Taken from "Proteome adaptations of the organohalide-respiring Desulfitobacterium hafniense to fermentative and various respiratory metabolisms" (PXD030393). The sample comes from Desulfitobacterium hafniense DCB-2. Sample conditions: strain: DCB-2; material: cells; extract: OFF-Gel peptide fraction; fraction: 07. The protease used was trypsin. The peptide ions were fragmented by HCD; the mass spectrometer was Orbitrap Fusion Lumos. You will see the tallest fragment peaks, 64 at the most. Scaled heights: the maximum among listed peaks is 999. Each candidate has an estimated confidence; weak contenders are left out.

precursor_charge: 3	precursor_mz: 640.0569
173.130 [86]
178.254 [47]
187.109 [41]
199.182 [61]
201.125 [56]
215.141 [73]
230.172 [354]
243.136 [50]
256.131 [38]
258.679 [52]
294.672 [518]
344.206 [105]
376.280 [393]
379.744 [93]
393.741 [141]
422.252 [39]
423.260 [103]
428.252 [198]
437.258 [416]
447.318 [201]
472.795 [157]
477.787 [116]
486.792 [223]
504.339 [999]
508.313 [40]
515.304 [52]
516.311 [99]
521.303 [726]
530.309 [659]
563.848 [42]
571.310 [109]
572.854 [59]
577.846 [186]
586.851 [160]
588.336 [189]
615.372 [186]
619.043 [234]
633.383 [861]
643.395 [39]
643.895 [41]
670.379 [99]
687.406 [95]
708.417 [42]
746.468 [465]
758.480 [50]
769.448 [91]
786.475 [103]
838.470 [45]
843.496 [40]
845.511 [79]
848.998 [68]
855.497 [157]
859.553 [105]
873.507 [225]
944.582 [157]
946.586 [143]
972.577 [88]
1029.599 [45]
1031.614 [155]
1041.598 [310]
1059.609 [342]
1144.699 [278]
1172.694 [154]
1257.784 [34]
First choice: (+229.16)-RSDVVSVSLLEGAK(+229.16)
P(correct): 99%
Elemental formula: C78[13C]8H150N20[15N]2O26 | Mass error: +9.8 ppm | Matched intensity: 88% | Cleavages seen: 11 of 13 | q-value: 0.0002 | Protein: Trk system potassium uptake protein TrkA (Dhaf_2907, B8FYK7) | Residues: 360-373 | Measured neutral mass: 1917.149 Da
Marked peaks: 173.130 -> int(SL-CO), 187.109 -> int(VS), 201.125 -> int(SL), 215.141 -> int(LE-CO), 230.172 -> cleaved tag, 243.136 -> int(LE), 294.672 -> b3^2+, 344.206 -> b4^2+, 376.280 -> y1, 393.741 -> b5^2+, 428.252 -> b6-H2O^2+, 437.258 -> b6^2+, 447.318 -> y2, 477.787 -> b7-H2O^2+, 486.792 -> b7^2+, 504.339 -> y3, 521.303 -> b8-H2O^2+, 530.309 -> b8^2+, 571.310 -> b3-NH3, 577.846 -> b9-H2O^2+, 586.851 -> b9^2+, 588.336 -> b3, 615.372 -> y4-H2O, 633.383 -> y4, 643.395 -> b10^2+, 643.895 -> b10^2+ 13C, 670.379 -> b4-NH3, 687.406 -> b4, 746.468 -> y5, 758.480 -> a5, 769.448 -> b5-NH3, 786.475 -> b5, 845.511 -> a6, 855.497 -> b6-H2O, 859.553 -> y6, 873.507 -> b6, 944.582 -> a7, 946.586 -> y7, 972.577 -> b7, 1031.614 -> a8, 1041.598 -> b8-H2O, 1059.609 -> b8, 1144.699 -> a9, 1172.694 -> b9